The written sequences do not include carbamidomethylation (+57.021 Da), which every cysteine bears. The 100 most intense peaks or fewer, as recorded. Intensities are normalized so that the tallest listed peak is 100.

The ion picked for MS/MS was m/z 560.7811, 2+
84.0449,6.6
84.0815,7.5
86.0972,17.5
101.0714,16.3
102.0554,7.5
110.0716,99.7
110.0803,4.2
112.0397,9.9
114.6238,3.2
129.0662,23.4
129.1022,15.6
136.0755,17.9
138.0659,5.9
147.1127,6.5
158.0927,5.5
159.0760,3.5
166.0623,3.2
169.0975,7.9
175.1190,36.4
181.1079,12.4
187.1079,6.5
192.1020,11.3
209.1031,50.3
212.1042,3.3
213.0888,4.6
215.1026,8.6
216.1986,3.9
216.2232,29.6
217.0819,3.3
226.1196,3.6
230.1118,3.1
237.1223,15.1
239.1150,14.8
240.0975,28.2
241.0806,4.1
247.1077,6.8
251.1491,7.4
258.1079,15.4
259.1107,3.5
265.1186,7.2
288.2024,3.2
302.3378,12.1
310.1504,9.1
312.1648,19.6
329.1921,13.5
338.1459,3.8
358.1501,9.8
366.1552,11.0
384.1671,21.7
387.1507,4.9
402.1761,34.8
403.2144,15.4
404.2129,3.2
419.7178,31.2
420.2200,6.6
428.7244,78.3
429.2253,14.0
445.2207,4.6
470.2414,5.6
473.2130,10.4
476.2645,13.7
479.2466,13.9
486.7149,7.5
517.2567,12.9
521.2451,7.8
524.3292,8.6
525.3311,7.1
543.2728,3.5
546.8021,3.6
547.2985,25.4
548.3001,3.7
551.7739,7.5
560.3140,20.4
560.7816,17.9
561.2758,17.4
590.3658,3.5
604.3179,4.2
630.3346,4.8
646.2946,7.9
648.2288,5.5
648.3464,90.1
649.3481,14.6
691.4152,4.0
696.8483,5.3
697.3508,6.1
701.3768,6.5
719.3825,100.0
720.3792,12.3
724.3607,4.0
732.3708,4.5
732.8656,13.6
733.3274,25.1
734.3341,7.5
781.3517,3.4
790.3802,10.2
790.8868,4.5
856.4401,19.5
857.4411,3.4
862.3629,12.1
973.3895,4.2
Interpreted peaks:
mz,ion
175.1190,y1
329.1921,y3
476.2645,y4
547.2985,y5
648.3464,y6
719.3825,y7
856.4401,y8
428.7244,y8(2+)
479.2466,y9(2+)
265.1186,b2
402.1761,b3
473.2130,b4
158.0927,y1-17
312.1648,y3-17
630.3346,y6-18
701.3768,y7-18
419.7178,y8-18(2+)
470.2414,y9-18(2+)
247.1077,b2-18
384.1671,b3-18
237.1223,a2
445.2207,a4
551.7739,p-18(2+)
560.7816,p(2+)
181.1079,internal HA-28
209.1031,internal HA
239.1150,internal TH
310.1504,internal THA
110.0716,imm. H
136.0755,imm. Y
420.2200,y8-18(2+) M+1
429.2253,y8(2+) M+1
548.3001,y5 M+1
649.3481,y6 M+1
720.3792,y7 M+1
857.4411,y8 M+1
Top hit: YTHATAFPGR
Posterior probability: 99%
Modifications: none; Theoretical neutral mass: 1119.5461 Da; Precursor error: +1.3 ppm; Explained intensity: 61%; Protein's organism: Giardia duodenalis; Precursor neutral mass: 1119.548 Da

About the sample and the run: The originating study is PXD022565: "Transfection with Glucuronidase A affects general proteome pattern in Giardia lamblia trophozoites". organism=Giardia duodenalis assemblage B. The sample: strain: WBC6; material: trophozoites; genotype: wild type (untransfected); medium: modified TYI-S-33. For digestion, trypsin was used. The mass spectrometer used was Q Exactive HF, with HCD as the fragmentation method.